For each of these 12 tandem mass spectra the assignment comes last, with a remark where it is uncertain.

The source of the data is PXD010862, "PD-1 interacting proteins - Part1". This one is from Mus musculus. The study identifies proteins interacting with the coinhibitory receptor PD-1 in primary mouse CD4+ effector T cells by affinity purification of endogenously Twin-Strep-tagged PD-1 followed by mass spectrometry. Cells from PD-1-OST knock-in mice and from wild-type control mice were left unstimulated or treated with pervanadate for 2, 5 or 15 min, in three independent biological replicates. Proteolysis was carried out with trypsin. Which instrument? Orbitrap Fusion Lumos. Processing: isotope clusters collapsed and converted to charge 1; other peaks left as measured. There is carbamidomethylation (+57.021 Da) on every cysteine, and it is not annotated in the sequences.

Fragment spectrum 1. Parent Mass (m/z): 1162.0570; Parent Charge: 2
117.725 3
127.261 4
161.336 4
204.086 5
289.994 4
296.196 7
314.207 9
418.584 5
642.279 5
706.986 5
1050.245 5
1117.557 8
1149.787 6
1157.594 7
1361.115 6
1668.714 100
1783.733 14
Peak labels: b3-H2O at 296.20 | b3 at 314.21 | y14 at 1668.71 | y15 at 1783.73
Putative IDs:
1. ISLLLDPGSFMESDMFVEHR | possible

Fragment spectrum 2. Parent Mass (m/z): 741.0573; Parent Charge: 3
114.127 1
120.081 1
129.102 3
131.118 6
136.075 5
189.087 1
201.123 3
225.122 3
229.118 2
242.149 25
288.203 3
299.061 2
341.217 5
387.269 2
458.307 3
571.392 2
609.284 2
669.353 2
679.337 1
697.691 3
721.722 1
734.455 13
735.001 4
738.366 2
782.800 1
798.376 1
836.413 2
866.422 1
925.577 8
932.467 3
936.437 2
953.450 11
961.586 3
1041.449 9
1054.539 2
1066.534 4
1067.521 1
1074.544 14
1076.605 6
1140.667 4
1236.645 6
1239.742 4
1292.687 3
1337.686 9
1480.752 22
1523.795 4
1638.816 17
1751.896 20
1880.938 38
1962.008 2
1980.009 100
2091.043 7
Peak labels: y1-H2O at 129.10 | int. VT at 201.12 | b2-NH3 at 225.12 | int. VE at 229.12 | b2 at 242.15 | b3 at 341.22 | y13++ at 669.35 | y7 at 738.37 | y8 at 866.42 | y18-NH3++ at 932.47 | y9 at 953.45 | y20++ at 1054.54 | y10 at 1066.53 | y12 at 1236.65 | y13 at 1337.69 | y15 at 1523.80 | y16 at 1638.82 | y17 at 1751.90 | y18 at 1880.94 | y19-H2O at 1962.01 | y19 at 1980.01 | y20-NH3 at 2091.04
Putative IDs:
1. LQVELDSVTGLLSQSDSKSSK | confident
Intensity explained: 67% | Backbone bonds with an ion: 12 of 20

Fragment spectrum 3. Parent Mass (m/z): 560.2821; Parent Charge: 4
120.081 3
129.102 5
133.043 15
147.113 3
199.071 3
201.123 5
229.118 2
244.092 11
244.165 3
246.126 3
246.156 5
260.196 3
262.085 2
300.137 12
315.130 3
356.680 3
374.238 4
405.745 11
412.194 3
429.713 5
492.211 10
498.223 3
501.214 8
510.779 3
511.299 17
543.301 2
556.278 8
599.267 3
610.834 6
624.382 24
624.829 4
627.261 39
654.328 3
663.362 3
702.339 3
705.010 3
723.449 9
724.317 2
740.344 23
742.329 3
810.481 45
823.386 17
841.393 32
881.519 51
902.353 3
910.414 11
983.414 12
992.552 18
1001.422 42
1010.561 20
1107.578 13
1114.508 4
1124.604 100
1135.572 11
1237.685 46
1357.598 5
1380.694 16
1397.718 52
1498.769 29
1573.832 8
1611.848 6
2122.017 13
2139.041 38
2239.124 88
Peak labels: y1-H2O at 129.10 | y1 at 147.11 | y2 at 244.17 | b9-H2O++ at 412.19 | b8 at 740.34 | b9-H2O at 823.39 | b9 at 841.39 | y15-NH3 at 1380.69 | y15 at 1397.72 | y16 at 1498.77
Putative IDs:
1. GDKGEVGPTGPEGLMGSTGPLGPK | possible

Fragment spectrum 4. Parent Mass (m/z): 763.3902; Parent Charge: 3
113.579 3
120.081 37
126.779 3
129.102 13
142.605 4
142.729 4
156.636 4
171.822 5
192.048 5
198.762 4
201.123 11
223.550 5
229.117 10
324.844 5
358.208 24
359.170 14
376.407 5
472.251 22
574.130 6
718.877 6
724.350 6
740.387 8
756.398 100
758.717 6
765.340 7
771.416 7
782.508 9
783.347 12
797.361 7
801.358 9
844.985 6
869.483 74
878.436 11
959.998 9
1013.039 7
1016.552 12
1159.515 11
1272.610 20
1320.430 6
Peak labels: immonium F at 120.08 | y1-H2O at 129.10 | a2 at 201.12 | b2 at 229.12 | y3 at 358.21 | int. PFN at 359.17 | y4 at 472.25 | y7 at 756.40 | b8-H2O at 783.35 | b8 at 801.36 | y8 at 869.48 | y9 at 1016.55 | b11 at 1159.52 | b12 at 1272.61
Putative IDs:
1. VEGSEPTTPFNLFIGNLNPNK | probable
Intensity explained: 71% | Backbone bonds with an ion: 8 of 20

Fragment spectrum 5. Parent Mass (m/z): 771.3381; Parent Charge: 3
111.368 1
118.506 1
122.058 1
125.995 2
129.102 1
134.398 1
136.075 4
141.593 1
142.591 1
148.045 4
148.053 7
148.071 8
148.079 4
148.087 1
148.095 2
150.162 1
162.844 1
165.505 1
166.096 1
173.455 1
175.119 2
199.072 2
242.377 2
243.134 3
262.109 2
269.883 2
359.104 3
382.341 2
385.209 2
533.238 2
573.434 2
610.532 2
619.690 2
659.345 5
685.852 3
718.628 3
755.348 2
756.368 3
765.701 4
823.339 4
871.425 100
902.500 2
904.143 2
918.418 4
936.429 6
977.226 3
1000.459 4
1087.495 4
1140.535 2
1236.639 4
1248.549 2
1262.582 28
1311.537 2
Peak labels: y1 at 175.12 | int. LE at 243.13 | y6 at 659.35 | y7-H2O at 756.37 | b7 at 823.34 | y8 at 871.43 | b8-H2O at 918.42 | b8 at 936.43 | y9 at 1000.46 | y10 at 1087.50
Putative IDs:
1. QTFESETLECSEPDTQTGPR | probable
Intensity explained: 52% | Backbone bonds with an ion: 7 of 19

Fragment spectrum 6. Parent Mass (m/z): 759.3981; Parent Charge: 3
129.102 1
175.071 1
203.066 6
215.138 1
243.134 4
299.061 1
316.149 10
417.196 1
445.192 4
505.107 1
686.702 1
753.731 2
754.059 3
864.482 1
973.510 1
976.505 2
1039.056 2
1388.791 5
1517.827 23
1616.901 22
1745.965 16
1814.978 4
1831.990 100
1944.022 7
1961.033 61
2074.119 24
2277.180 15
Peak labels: y1-H2O at 129.10 | a2 at 175.07 | b2 at 203.07 | int. LE-CO at 215.14 | int. LE at 243.13 | b3 at 316.15 | a4 at 417.20 | b4 at 445.19 | y11 at 1388.79 | y12 at 1517.83 | y13 at 1616.90 | y15-NH3 at 1814.98 | y15 at 1831.99 | y16-NH3 at 1944.02 | y16 at 1961.03 | y17 at 2074.12
Putative IDs:
1. SDLESQVESLREELICLKK | probable
Intensity explained: 86% | Backbone bonds with an ion: 6 of 18

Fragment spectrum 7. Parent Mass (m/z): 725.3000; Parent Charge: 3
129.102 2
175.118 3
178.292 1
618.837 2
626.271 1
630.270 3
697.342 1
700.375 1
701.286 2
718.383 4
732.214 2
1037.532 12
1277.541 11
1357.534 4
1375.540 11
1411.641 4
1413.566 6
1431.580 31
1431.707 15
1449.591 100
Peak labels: y1-H2O at 129.10 | y9++ at 630.27
Putative IDs:
1. AFYM[Oxidation]EEGAPYCERDYEK | unlikely
2. MVMTMMWQCHLSSSECR | unlikely

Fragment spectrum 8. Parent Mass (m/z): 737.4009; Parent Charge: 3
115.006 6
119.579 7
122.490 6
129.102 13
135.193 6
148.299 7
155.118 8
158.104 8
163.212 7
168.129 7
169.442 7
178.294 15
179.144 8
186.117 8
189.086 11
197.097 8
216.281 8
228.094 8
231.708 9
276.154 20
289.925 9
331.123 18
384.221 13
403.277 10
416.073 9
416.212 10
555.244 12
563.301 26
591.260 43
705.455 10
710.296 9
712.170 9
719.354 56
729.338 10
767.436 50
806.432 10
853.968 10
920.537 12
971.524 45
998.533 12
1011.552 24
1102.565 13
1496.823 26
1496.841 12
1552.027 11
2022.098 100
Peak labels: y1-H2O at 129.10 | b2 at 189.09 | y7++ at 384.22 | y7 at 767.44 | y15++ at 806.43 | y16-H2O++ at 853.97 | y9 at 971.52 | y19++ at 1011.55 | y10 at 1102.57 | y14 at 1496.82 | y19 at 2022.10
Putative IDs:
1. STPSLLDPLLAMGFPTHTALK | probable
Intensity explained: 42% | Backbone bonds with an ion: 6 of 20

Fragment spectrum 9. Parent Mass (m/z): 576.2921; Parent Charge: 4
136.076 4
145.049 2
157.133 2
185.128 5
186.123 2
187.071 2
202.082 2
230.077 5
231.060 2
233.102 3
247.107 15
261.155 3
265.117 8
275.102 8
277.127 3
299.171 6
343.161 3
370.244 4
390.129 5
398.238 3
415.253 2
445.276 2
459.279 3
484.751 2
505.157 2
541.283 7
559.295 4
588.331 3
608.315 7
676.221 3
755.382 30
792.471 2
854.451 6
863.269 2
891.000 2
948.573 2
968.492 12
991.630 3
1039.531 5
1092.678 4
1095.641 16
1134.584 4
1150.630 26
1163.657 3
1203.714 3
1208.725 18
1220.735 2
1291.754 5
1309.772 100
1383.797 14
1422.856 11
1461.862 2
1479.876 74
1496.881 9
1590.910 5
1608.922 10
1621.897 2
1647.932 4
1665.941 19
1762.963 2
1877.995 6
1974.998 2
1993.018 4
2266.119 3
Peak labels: immonium Y at 136.08 | int. LA-CO at 157.13 | int. LA at 185.13 | int. GE at 187.07 | int. DN-CO at 202.08 | int. DN at 230.08 | int. DD at 231.06 | y2 at 261.16 | a2 at 265.12 | b2-H2O at 275.10 | int. LAN at 299.17 | b3-H2O at 390.13 | y4 at 445.28 | b4-H2O at 505.16 | b6-H2O at 676.22 | y7 at 792.47 | b8-NH3 at 863.27 | y8 at 948.57 | y9 at 1095.64 | y10 at 1208.73 | y11-H2O at 1291.75 | y11 at 1309.77 | y12 at 1422.86 | y13-H2O at 1461.86 | y13 at 1479.88 | y14-H2O at 1590.91 | y14 at 1608.92 | y15-H2O at 1647.93 | y15 at 1665.94 | y16-NH3 at 1762.96 | y17-NH3 at 1878.00 | y18-NH3 at 1993.02
Putative IDs:
1. EYDDNGEGITIFRPLHLANK | confident
Intensity explained: 64% | Backbone bonds with an ion: 11 of 19

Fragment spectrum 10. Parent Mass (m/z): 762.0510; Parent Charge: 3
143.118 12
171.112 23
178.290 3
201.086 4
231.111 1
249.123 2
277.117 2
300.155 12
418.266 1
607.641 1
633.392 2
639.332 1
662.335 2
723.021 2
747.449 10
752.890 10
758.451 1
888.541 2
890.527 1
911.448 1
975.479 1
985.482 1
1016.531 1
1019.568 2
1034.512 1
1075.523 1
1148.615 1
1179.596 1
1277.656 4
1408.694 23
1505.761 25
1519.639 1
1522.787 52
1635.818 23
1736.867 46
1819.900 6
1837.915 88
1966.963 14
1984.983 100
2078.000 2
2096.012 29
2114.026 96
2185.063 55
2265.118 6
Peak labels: a2 at 143.12 | b2 at 171.11 | int. AE at 201.09 | int. FT-H2O at 231.11 | int. FT at 249.12 | int. EF at 277.12 | b3 at 300.16 | y4 at 418.27 | y6 at 633.39 | y11++ at 639.33 | y17+++ at 662.34 | y8 at 890.53 | y9 at 1019.57 | y10 at 1148.62 | y11 at 1277.66 | y12 at 1408.69 | y14 at 1635.82 | y15 at 1736.87 | y16-H2O at 1819.90 | y16 at 1837.92 | y17-H2O at 1966.96 | y17 at 1984.98 | y18-H2O at 2096.01 | y18 at 2114.03 | y19 at 2185.06
Putative IDs:
1. VAEFTTNLMEEEEKSKSLAK | confident
Intensity explained: 82% | Backbone bonds with an ion: 13 of 19

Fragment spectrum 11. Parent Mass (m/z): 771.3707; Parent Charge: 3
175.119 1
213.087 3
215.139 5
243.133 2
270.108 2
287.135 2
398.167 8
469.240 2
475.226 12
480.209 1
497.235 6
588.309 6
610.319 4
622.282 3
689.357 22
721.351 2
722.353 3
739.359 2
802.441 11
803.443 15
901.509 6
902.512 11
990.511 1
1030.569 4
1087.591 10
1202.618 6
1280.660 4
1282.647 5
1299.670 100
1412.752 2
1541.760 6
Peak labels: b5-NH3 at 610.32
Putative IDs:
1. LLEDRVAEFTTNLM[Oxidation]EEEEK | possible

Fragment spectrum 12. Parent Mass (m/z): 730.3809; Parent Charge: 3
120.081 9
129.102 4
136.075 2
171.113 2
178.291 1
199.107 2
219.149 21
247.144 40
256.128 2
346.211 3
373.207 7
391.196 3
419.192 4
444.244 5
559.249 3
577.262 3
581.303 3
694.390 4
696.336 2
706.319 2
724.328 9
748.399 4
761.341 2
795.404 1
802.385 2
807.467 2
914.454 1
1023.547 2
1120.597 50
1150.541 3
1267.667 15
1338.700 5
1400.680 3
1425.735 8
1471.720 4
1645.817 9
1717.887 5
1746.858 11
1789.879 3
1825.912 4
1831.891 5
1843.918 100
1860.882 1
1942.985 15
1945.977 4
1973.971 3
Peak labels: immonium F at 120.08 | y1-H2O at 129.10 | immonium Y at 136.08 | int. PT-CO at 171.11 | int. PT at 199.11 | a2 at 219.15 | b2 at 247.14 | int. PTG at 256.13 | b3 at 346.21 | y3 at 373.21 | int. PTGY at 419.19 | y4 at 444.24 | int. PTGYSA at 577.26 | y5 at 581.30 | y6 at 694.39 | y7 at 807.47 | y9 at 1023.55 | y10 at 1120.60 | y11 at 1267.67 | y12 at 1338.70 | y13 at 1425.74 | y15 at 1645.82 | y16 at 1746.86 | y17-H2O at 1825.91 | y17 at 1843.92 | y18 at 1942.99
Putative IDs:
1. VFVPTGYSAFPSEILHAPEK | confident
Intensity explained: 85% | Backbone bonds with an ion: 14 of 19